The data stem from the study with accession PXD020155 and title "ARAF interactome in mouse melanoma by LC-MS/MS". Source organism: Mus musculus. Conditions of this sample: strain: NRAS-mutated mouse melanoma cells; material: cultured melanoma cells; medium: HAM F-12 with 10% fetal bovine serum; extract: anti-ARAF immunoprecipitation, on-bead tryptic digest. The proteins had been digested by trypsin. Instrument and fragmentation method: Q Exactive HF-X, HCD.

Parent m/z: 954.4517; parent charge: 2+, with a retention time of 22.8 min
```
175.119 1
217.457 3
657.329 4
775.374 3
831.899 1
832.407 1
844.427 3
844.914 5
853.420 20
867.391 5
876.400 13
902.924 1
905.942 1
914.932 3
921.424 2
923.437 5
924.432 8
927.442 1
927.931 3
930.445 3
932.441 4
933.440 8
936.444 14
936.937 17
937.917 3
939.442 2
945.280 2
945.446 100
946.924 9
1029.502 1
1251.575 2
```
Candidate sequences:
- SDGRTSSGFRAESPGPGSR (60%)
- other (40%)
Peaks accounted for: 175.119 (y1), 657.329 (y7), 844.914 (y17-NH3^2), 853.420 (y17^2), 867.391 (b18^2), 945.446 (parent-H2O^2), 1251.575 (b12)